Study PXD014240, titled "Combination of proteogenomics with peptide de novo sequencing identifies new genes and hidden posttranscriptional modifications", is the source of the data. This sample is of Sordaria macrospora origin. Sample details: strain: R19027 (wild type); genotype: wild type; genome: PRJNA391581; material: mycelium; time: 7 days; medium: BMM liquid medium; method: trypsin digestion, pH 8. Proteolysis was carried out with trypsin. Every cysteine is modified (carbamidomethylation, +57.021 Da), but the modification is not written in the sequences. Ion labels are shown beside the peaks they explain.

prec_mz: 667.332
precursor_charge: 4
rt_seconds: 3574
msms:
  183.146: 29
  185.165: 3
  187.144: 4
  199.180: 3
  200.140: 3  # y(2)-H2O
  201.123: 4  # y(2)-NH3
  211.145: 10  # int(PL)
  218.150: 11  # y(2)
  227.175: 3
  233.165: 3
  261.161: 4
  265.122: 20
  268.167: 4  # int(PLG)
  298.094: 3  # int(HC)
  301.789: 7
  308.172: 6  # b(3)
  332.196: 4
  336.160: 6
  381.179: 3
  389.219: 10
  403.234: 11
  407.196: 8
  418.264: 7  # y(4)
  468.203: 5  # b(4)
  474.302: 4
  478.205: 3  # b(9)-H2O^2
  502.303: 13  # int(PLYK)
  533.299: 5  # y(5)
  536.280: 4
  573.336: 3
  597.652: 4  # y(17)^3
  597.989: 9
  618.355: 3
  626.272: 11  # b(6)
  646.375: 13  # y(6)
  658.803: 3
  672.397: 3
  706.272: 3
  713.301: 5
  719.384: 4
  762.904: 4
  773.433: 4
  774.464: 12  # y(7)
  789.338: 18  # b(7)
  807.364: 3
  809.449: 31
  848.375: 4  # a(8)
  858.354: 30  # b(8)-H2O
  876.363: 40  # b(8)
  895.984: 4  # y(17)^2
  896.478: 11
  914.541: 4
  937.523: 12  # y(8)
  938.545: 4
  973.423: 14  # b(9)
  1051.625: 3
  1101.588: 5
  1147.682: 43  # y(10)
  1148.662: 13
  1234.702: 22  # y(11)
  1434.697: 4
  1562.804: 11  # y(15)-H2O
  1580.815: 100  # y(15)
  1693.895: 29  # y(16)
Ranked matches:
1. GIHCTGYSPLGSSDSPLYKLDSLAK: secure
Matched intensity: 64%
Cleavages seen: 15 of 24
From protein: NADP-dependent oxidoreductase domain-containing protein (SMACR_01090, A0A8S8ZGU4)
Precursor neutral mass: 2665.299 Da
Residues the ladder does not order: G1-H3, T5-G6, G11-D14, P16-L17, S22-L23, A24-K25